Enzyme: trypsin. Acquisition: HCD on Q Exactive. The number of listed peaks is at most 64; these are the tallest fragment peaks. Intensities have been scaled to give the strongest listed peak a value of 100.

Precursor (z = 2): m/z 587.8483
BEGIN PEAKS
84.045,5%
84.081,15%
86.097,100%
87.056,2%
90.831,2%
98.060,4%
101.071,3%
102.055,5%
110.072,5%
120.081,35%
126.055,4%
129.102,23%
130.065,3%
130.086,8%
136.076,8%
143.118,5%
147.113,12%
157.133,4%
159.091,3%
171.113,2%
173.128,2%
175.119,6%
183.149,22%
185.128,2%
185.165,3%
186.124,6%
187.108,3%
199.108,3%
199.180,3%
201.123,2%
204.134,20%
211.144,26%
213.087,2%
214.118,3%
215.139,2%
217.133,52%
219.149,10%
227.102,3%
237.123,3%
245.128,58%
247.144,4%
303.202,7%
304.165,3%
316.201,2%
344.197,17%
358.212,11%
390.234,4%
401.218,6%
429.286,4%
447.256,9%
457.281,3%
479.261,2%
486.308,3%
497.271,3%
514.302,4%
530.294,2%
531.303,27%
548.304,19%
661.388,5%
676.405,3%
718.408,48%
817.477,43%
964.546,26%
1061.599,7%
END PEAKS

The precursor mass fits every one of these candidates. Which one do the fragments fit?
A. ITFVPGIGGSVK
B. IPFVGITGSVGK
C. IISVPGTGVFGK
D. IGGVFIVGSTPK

IPFVGITGSVGK, labeled B. Matching b and y ions: 6 for A, 16 for B, 4 for C and 4 for D.

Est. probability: 0.99
Fragment assignments: imm(K-NH3) = 84.081; imm(L/I) = 86.097; imm(F) = 120.081; y1-H2O = 129.102; y1-NH3 = 130.086; internal-GI-CO = 143.118; y1 = 147.113; internal-GI = 171.113; a2 = 183.149; y2-H2O = 186.124; y2-NH3 = 187.108; y2 = 204.134; b2 = 211.144; internal-IT = 215.139; internal-PF-CO = 217.133; internal-FV-CO = 219.149; internal-PF = 245.128; internal-FV = 247.144; y3 = 303.202; internal-FVG = 304.165; internal-PFV = 344.197; b3 = 358.212; y4 = 390.234; internal-PFVG = 401.218; a4 = 429.286; y5 = 447.256; b4 = 457.281; a5 = 486.308; b5 = 514.302; y6-H2O = 530.294; y11++ = 531.303; y6 = 548.304; y7 = 661.388; y8 = 718.408; y9 = 817.477; y10 = 964.546; y11 = 1061.599